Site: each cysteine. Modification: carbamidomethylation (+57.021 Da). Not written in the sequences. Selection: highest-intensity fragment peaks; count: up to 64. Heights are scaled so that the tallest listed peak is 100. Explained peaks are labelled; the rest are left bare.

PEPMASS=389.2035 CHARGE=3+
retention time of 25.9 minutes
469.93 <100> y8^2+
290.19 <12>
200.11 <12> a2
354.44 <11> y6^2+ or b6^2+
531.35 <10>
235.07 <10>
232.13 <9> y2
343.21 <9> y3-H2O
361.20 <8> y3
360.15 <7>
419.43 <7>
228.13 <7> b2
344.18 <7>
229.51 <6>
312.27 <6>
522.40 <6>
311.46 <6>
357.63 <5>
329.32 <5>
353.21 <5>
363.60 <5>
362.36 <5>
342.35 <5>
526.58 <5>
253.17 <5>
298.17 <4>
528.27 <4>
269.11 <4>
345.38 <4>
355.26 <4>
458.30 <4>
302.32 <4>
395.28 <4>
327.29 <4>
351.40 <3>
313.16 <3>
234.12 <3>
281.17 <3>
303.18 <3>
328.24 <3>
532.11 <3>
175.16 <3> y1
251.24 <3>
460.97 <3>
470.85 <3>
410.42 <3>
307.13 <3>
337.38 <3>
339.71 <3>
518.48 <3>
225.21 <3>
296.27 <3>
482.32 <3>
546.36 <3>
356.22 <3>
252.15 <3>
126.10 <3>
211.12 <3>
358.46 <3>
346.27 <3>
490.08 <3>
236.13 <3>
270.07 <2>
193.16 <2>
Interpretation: NLTELHPEGR (0.99)
Modifications: none | Elemental formula: C49H80N16O17 | Bonds covered: 4 of 9 | Protein match: Retrotransposon hot spot (RHS) protein (TCDM_11175, V5B117) | Precursor neutral mass: 1164.589 Da | Stretches of unproven order: N1-L2, T3-P7

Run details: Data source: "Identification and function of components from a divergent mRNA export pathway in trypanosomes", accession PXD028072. Species: Trypanosoma cruzi Dm28c. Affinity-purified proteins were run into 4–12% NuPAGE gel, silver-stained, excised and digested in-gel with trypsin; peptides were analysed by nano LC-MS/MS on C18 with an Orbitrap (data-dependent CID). enzyme=trypsin. Acquisition instrument: LTQ Orbitrap XL ETD. Fragment masses are of low resolution, good to about 0.5 m/z.